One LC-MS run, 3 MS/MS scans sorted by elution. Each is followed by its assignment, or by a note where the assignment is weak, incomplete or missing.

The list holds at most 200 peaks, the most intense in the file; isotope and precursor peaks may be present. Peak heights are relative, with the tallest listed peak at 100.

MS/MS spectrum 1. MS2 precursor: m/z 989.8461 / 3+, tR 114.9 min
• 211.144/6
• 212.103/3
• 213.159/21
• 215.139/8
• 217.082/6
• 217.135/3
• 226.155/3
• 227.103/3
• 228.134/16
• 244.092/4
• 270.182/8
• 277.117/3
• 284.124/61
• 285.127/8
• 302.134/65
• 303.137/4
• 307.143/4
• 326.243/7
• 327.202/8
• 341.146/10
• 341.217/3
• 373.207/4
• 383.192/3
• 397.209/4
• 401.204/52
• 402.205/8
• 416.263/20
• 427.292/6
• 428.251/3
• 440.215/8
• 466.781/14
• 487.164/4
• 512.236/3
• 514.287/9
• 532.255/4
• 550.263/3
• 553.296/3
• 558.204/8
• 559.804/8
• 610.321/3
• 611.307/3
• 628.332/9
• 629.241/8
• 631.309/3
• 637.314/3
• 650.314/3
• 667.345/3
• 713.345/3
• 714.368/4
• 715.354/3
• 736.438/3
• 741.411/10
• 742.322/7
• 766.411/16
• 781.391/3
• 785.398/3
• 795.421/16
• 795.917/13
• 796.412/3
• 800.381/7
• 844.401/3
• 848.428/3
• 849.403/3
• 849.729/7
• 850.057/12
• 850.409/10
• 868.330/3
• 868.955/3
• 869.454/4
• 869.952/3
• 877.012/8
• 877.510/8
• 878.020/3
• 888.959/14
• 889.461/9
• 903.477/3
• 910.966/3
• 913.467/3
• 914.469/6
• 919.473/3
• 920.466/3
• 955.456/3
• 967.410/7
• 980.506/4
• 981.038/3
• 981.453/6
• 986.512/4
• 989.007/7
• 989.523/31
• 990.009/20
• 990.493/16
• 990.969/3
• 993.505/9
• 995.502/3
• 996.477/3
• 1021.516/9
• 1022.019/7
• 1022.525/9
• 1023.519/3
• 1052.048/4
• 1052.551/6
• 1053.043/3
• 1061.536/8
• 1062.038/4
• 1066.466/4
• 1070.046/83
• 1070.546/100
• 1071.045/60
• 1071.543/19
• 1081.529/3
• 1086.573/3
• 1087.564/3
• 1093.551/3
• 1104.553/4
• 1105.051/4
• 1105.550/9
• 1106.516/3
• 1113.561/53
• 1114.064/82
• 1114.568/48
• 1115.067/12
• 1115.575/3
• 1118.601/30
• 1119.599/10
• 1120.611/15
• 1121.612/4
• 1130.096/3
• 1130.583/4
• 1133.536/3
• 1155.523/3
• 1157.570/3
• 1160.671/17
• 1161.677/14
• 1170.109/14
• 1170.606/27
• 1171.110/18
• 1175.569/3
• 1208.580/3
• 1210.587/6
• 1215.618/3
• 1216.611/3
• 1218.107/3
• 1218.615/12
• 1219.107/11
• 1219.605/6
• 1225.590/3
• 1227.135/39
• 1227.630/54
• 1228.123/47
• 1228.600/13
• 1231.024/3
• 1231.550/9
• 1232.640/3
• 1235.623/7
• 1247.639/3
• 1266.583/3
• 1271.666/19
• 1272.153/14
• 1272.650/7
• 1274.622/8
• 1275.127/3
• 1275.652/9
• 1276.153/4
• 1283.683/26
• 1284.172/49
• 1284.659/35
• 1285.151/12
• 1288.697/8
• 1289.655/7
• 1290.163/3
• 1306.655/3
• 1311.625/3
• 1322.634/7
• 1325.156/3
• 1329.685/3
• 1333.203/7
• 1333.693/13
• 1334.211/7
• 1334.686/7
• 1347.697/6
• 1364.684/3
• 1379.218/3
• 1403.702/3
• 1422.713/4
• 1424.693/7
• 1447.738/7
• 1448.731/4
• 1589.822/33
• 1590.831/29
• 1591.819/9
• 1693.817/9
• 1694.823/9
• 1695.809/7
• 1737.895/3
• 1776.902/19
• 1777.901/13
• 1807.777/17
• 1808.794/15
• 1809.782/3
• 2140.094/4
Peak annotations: 416.263: y3 +QIR; 1120.611: y9; 1235.623: y10 +D; 1364.684: y11 +E; 1589.822: y13 +PK; 795.421: y13^2; 868.955: y14^2 +F; 919.473: y15^2 +T; 1021.516: y17^2 +GF; 1070.046: y18^2 +P; 1113.561: y19^2 +S; 1170.109: y20^2 +L; 1227.135: y21^2 +N; 1283.683: y22^2 +I; 1333.203: y23^2 +V; 302.134: b3 +DSV; 401.204: b4 +V; 514.287: b5 +I; 628.332: b6 +N; 741.411: b7 +L; 1218.615: b22^2; 910.966: y15-NH3^2; 1061.536: y18-NH3^2; 1104.553: y19-H2O^2; 1218.107: y21-H2O^2; 284.124: b3-H2O; 383.192: b4-H2O; 610.321: b6-H2O; 611.307: b6-NH3; 373.207: a4; 213.159: int VI; 226.155: int PK; 228.134: int IN; 244.092: int DQ; 327.202: int VIN; 341.217: int INL; 428.251: int INLS; 550.263: int PGFTF; 285.127: b3-H2O isotope; 303.137: b3 isotope; 402.205: b4 isotope; 795.917: y13^2 isotope; 796.412: y13^2 2nd isotope; 869.454: y14^2 isotope; 869.952: y14^2 2nd isotope; 1022.019: y17^2 isotope; 1022.525: y17^2 2nd isotope; 1062.038: y18-NH3^2 isotope; 1070.546: y18^2 isotope; 1071.045: y18^2 2nd isotope; 1071.543: y18^2 3rd isotope; 1105.051: y19-H2O^2 isotope; 1105.550: y19-H2O^2 2nd isotope; 1114.064: y19^2 isotope; 1114.568: y19^2 2nd isotope; 1115.067: y19^2 3rd isotope; 1121.612: y9 isotope; 1170.606: y20^2 isotope; 1171.110: y20^2 2nd isotope; 1219.107: b22^2 isotope; 1219.605: b22^2 2nd isotope; 1227.630: y21^2 isotope; 1228.123: y21^2 2nd isotope; 1590.831: y13 isotope
Assignment: DSVVINLSPGFTFPKEDFSNKLDQIR via the M+1 peak (prob. 0.99)

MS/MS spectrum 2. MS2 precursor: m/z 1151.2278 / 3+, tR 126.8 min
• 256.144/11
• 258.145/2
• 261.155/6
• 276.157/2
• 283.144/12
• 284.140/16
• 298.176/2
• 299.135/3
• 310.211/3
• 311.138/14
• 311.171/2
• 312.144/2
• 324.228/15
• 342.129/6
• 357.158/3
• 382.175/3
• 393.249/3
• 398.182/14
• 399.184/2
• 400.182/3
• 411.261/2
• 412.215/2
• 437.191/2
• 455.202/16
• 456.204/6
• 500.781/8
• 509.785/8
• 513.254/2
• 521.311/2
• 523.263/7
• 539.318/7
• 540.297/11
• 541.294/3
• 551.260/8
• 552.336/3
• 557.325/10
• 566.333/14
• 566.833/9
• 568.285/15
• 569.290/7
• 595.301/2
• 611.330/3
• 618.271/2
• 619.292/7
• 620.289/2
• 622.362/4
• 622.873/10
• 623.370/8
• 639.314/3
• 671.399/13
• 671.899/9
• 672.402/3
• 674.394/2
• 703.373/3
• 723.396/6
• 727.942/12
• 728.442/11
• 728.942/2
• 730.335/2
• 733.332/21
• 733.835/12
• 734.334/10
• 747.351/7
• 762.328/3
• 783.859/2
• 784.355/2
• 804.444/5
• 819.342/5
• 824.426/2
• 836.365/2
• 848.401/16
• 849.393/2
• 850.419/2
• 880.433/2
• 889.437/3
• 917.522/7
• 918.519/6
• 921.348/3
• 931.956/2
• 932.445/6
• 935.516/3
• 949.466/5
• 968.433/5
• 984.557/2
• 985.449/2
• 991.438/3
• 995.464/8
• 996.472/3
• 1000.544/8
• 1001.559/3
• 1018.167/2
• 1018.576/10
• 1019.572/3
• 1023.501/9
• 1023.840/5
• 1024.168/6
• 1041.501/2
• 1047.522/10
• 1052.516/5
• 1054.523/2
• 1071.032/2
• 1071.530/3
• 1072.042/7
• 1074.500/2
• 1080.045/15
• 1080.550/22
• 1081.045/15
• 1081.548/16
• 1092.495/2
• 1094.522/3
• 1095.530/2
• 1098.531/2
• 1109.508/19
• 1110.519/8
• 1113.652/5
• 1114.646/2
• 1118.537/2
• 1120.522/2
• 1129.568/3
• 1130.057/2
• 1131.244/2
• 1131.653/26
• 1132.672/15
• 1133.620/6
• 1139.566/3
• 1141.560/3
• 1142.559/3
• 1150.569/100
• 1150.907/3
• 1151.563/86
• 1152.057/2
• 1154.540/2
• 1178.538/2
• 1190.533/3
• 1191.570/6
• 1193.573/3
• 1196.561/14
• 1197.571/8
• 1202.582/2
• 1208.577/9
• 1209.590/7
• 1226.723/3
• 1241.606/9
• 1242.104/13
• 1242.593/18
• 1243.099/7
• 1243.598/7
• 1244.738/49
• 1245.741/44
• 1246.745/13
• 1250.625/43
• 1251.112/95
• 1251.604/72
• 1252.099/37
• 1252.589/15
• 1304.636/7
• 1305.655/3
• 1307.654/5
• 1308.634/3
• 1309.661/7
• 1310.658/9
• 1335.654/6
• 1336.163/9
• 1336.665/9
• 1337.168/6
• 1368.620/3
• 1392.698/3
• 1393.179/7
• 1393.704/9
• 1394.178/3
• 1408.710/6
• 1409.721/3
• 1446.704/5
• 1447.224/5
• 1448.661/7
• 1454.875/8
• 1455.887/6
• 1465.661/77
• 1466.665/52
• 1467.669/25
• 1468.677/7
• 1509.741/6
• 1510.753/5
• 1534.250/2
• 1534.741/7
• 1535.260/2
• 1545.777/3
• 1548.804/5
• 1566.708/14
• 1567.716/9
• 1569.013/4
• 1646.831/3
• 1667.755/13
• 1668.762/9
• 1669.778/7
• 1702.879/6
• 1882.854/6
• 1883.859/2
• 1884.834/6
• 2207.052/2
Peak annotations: 261.155: y2 +NK; 703.373: y6; 889.437: y7 +W; 1052.516: y8 +Y; 1139.566: y9 +S; 1196.561: y10 +G; 1309.661: y11 +L; 1408.710: y12 +V; 1509.741: y13 +T; 1646.831: y14 +H; 1080.045: y20^2; 1250.625: y23^2 +PED; 1335.654: y25^2 +GI; 1392.698: y26^2 +N; 1534.250: y28^2 +PW; 311.138: b2 +YF; 382.175: b3 +A; 836.365: b7; 949.466: b8 +I; 1178.538: y10-H2O; 850.419: y15-H2O^2; 1071.032: y20-H2O^2; 1193.573: y22-NH3^2; 1241.606: y23-H2O^2; 762.328: b6-NH3; 819.342: b7-NH3; 932.445: b8-NH3; 1118.537: b21-NH3^2; 1465.661: b27-NH3^2; 283.144: a2; 258.145: int VTG; 298.176: int PVT; 342.129: int PED; 398.182: int PWN; 455.202: int PWNG; 568.285: int PWNGI; 312.144: b2 isotope; 399.184: int PWN isotope; 456.204: int PWNG isotope; 569.290: int PWNGI isotope; 1071.530: y20-H2O^2 isotope; 1080.550: y20^2 isotope; 1081.045: y20^2 2nd isotope; 1081.548: y20^2 3rd isotope; 1197.571: y10 isotope; 1242.104: y23-H2O^2 isotope; 1310.658: y11 isotope; 1336.163: y25^2 isotope; 1336.665: y25^2 2nd isotope; 1337.168: y25^2 3rd isotope; 1409.721: y12 isotope; 1510.753: y13 isotope; 1534.741: y28^2 isotope
Assignment: YFAPWNGIPEDPVTGSAHTVLGSYWSNQLNK via the M+3 peak (prob. 0.70) / YFAPWN[Deamidated]GIPEDPVTGSAHTVLGSYWSNQLNK via the M+2 peak (prob. 0.30)
The extra dalton could be deamidation or an isotope peak.

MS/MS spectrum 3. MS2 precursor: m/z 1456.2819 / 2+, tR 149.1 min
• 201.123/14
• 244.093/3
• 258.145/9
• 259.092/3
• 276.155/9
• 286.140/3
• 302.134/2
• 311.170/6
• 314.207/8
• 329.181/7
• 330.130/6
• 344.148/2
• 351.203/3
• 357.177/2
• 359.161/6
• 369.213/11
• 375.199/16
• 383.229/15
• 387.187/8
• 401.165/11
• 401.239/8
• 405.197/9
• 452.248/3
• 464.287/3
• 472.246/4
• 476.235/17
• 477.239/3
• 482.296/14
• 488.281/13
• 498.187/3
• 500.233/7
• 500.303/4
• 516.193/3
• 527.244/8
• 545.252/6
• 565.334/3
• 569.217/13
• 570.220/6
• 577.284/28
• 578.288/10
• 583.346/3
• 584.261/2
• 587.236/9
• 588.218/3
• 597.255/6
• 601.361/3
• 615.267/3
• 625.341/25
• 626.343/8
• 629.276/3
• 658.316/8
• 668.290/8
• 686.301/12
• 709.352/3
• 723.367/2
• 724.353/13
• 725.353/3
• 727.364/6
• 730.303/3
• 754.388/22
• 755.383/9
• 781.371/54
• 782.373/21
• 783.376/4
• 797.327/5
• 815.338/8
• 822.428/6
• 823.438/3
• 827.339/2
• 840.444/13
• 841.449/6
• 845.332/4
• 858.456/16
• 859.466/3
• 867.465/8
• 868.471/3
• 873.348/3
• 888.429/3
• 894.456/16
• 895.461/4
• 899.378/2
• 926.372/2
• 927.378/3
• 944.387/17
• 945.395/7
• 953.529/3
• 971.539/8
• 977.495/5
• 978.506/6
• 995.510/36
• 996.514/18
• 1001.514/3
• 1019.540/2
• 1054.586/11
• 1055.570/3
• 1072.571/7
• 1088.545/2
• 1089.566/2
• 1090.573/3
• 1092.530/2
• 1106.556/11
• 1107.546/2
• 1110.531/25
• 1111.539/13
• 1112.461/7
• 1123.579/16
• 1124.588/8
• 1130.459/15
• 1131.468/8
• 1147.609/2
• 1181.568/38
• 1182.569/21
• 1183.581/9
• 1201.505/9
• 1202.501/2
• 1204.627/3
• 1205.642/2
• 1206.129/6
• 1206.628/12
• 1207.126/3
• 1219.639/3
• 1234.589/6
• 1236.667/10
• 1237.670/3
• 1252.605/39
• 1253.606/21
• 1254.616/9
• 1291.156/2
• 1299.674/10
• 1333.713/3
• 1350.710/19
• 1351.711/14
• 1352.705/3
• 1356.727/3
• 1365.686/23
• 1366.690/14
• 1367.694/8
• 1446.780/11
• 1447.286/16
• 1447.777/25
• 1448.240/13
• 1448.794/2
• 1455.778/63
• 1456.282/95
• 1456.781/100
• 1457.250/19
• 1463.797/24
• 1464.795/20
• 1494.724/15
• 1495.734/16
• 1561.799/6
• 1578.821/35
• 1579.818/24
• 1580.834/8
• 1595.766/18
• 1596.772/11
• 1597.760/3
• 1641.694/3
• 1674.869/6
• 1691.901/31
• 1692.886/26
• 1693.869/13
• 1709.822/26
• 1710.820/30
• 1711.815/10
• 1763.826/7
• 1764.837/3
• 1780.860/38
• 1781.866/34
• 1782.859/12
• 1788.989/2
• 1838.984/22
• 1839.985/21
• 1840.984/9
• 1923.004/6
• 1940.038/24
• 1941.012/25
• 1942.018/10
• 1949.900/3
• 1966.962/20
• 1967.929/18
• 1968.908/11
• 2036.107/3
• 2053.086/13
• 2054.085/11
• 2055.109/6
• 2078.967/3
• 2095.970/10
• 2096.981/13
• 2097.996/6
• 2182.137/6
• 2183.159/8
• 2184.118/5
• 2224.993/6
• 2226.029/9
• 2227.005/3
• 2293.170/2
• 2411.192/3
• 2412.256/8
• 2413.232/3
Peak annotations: 375.199: y3 +NNK; 488.281: y4 +L; 625.341: y5 +H; 754.388: y6 +E; 867.465: y7 +I; 995.510: y8 +Q; 1123.579: y9 +Q; 1236.667: y10 +I; 1350.710: y11 +N; 1463.797: y12 +L; 1578.821: y13 +D; 1691.901: y14 +L; 1838.984: y15 +F; 1940.038: y16 +T; 2053.086: y17 +L; 2182.137: y18 +E; 1206.129: y20^2 +TQ; 201.123: b2 +SL; 314.207: b3 +I; 401.239: b4 +S; 500.303: b5 +V; 601.361: b6 +T; 858.456: b8 +QE; 971.539: b9 +L; 1072.571: b10 +T; 1219.639: b11 +F; 1674.869: b15; 978.506: y8-NH3; 1106.556: y9-NH3; 1561.799: y13-NH3; 1923.004: y16-NH3; 2036.107: y17-NH3; 2293.170: y19-NH3; 383.229: b4-H2O; 482.296: b5-H2O; 583.346: b6-H2O; 840.444: b8-H2O; 953.529: b9-H2O; 1054.586: b10-H2O; 1055.570: b10-NH3; 1446.780: precursor-H2O^2; 1455.778: precursor^2; 311.170: int VTQ-H2O; 329.181: int VTQ; 626.343: y5 isotope; 841.449: b8-H2O isotope; 859.466: b8 isotope; 868.471: y7 isotope; 996.514: y8 isotope; 1124.588: y9 isotope; 1206.628: y20^2 isotope; 1207.126: y20^2 2nd isotope; 1237.670: y10 isotope; 1351.711: y11 isotope; 1352.705: y11 2nd isotope; 1447.286: precursor-H2O^2 isotope; 1447.777: precursor-H2O^2 2nd isotope; 1456.282: precursor^2 isotope; 1456.781: precursor^2 2nd isotope; 1464.795: y12 isotope; 1579.818: y13 isotope; 1580.834: y13 2nd isotope; 1839.985: y15 isotope; 1840.984: y15 2nd isotope; 2054.085: y17 isotope; 2183.159: y18 isotope
Assignment: SLISVTQELTFLDLNIQQIEHLNNK via the M+1 peak (prob. 0.99)

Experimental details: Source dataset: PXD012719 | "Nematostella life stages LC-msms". The sample analysed here came from Nematostella vectensis. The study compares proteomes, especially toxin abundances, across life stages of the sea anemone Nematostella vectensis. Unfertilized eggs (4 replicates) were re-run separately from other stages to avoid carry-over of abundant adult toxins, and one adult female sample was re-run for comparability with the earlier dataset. Proteins were subjected to digestion with trypsin. Instrument used: Q Exactive. Fragmentation used: HCD.